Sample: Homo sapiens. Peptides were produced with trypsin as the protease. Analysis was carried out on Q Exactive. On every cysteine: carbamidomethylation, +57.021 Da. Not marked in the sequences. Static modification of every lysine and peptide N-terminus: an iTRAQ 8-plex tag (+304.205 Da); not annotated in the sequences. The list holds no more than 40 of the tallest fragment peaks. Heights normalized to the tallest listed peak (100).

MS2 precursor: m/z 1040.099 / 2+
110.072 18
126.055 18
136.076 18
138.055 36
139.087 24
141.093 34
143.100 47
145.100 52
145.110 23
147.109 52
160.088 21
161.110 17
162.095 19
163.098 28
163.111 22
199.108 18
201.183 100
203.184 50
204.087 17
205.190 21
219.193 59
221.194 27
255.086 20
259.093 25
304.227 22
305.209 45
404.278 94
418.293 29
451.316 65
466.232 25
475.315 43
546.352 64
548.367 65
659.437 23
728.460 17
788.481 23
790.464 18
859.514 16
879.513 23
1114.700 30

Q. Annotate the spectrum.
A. intact tag 305.209; b1 404.278; y1 451.316; b2 475.315; b3 546.352; b4 659.437; b5 788.481; b6 859.514

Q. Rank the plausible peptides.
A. VAAIEALNDGELQK (0.99)

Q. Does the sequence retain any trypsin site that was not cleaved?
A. The peptide contains none.

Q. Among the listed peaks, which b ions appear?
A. b1, b2, b3, b4, b5 and b6.

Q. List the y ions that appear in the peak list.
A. y1.

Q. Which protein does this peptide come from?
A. Putative protein FAM10A4 (ST13P4, Q8IZP2), residues 115 to 128; it is shared, with other genes numbering 1.